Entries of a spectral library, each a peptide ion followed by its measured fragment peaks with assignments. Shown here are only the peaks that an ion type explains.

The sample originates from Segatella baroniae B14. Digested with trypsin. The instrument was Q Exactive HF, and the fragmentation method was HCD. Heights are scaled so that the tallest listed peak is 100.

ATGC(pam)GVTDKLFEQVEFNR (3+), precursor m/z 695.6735
145.097	15	a2
173.092	15	b2
175.119	15	y1
234.124	29	FN-28 internal
262.119	21	FN internal
436.229	35	y3
565.273	65	y4
655.352	15	y10(2+)
664.345	55	y5
763.385	37	y12(2+)
775.379	14	y6-17
792.399	57	y6
841.433	49	y14(2+)
921.442	68	y7
928.450	22	y15(2+)
956.964	46	y16(2+)
1068.510	100	y8
1181.594	54	y9
1309.692	14	y10
1525.767	15	y12
Probability correct: 90%